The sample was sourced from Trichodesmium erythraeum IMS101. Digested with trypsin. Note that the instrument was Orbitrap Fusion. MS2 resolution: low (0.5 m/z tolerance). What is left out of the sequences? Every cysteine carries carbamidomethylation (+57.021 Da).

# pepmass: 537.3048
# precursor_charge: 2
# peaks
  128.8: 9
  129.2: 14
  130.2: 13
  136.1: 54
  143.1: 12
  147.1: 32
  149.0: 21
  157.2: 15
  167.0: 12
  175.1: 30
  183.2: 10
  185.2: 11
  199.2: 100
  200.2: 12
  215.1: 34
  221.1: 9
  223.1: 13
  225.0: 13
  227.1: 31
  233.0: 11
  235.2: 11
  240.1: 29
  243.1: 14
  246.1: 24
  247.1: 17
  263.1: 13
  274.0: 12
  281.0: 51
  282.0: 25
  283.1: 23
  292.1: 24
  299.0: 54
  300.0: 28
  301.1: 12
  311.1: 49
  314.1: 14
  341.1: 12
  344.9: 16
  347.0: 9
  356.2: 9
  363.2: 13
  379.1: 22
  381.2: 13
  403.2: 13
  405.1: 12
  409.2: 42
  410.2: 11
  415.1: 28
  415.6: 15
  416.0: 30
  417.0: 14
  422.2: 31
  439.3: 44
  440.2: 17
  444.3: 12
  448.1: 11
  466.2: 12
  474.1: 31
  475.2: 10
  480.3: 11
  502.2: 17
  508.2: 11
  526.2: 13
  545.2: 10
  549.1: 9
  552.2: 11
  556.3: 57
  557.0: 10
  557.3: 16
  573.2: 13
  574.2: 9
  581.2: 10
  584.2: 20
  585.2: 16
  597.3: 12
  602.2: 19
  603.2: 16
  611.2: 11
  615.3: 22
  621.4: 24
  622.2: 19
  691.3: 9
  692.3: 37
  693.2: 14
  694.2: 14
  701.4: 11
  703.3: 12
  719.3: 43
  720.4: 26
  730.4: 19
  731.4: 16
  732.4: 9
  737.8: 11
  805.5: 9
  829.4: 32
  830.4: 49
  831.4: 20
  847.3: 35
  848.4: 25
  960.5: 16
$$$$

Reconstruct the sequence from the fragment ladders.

The uncharged mass of the precursor at m/z 537.3048 (2+) is 1072.595 Da.

In the y series, reading runs from the C-terminus and begins at water plus a proton (19.018):
y1 147.1: +128.1 = K/Q
y2 246.1: +99.0 = V
y3 409.2: +163.1 = Y
y4 556.3: +147.1 = F
y5 719.3: +163.0 = Y
y6 847.3: +128.0 = K/Q
y7 960.5: +113.2 = L/I
MH+ - last y ion: 113.1 = L/I

It matches LLQYFYVK, which is 1072.596 Da by calculation. The masses do not tell L from I or K from Q, so that choice is not read from the ladders.

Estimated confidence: 0.99
Interpreted peaks:
136.1 imm Y
147.1 y1
199.2 a2
227.1 b2
246.1 y2
409.2 y3
410.2 y3 isotope
556.3 y4
719.3 y5
720.4 y5 isotope
847.3 y6
960.5 y7